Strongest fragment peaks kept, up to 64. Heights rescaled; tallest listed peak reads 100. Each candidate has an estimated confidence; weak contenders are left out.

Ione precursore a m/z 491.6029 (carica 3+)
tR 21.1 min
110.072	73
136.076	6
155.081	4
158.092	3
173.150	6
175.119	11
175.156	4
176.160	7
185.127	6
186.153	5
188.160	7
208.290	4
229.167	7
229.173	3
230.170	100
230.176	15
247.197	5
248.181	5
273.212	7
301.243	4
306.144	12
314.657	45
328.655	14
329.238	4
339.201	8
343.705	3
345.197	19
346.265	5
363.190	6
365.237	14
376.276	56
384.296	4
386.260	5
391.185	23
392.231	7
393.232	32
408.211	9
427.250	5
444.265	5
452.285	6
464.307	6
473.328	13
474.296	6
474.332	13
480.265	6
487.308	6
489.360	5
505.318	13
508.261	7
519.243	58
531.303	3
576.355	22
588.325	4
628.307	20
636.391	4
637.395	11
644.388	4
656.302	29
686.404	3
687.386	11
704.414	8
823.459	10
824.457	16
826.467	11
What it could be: {"[+229.1629]-C[+57.0215]Q[+0.9840]HLQAEK[+229.1629]": 0.99}
Precursor error: +0.7 ppm
Cleavages seen: 6 of 7
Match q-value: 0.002
From protein: Myosin-9 (MYH9, P35579)
Protein positions: 931-938
Protein's organism: Homo sapiens
Observed mass: 1471.787 Da
Fragment annotation:
110.07  imm. H
230.17  tag ion
328.66  b3^2
343.71  y4-H2O^2
376.28  y1
487.31  y2-H2O
505.32  y2
519.24  b2
576.36  y3
628.31  a3
656.30  b3
686.40  y4-H2O
687.39  y4-NH3
704.41  y4

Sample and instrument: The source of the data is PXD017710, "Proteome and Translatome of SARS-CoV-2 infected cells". In terms of species, the sample is from Homo sapiens. Sample conditions: run type: fraction series; material: cells; fraction: 3. Protease used: trypsin. The instrument in this experiment was Q Exactive HF; ions were fragmented by HCD.